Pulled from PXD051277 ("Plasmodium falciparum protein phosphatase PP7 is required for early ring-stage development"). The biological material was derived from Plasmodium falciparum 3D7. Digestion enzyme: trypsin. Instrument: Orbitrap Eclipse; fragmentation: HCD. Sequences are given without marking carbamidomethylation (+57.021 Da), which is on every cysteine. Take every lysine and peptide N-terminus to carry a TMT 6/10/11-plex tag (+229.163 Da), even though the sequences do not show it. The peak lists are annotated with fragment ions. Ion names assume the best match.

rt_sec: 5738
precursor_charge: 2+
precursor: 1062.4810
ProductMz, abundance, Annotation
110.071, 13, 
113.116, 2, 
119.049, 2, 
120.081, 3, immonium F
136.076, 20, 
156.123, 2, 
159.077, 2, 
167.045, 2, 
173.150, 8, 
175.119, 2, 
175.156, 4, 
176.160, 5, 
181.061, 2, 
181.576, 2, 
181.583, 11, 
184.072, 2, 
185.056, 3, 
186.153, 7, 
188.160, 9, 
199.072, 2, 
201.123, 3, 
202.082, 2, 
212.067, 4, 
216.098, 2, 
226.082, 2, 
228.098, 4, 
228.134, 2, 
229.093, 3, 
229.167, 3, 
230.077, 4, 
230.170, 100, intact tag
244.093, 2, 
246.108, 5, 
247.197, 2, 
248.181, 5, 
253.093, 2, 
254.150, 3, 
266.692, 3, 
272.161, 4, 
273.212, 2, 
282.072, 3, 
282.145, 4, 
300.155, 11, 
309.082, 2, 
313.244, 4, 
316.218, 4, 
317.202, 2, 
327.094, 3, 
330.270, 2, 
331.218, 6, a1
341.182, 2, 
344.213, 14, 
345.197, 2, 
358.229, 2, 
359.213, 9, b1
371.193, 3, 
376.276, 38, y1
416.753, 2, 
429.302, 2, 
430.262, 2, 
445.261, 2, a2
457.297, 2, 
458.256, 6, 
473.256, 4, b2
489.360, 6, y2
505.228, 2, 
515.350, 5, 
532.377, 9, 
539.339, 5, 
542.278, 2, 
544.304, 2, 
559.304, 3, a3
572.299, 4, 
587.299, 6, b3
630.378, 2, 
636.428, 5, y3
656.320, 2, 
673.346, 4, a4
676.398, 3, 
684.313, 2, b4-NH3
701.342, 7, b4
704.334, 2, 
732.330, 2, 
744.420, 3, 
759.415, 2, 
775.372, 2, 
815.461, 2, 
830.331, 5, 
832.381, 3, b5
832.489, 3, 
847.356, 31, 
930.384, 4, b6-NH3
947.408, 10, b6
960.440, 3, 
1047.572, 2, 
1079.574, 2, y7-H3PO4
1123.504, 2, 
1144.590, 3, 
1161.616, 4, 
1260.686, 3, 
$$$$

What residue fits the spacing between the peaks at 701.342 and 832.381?
Gap: 131.039 | Match: methionine (M) | Residue mass: 131.040

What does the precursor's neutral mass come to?
2122.947 Da, from (m/z − 1.00728) × 2.

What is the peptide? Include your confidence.
ENNNMDMS(ph)NEFIK (almost certain, 99%)

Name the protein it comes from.
Inhibitor of growth protein N-terminal histone-binding domain-containing protein (PF3D7_1017600, Q8IJM3), residues 127 to 139.

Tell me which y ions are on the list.
y1, y2 and y3.

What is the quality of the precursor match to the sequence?
Calculated m/z: 1062.4808; error: +0.2 ppm.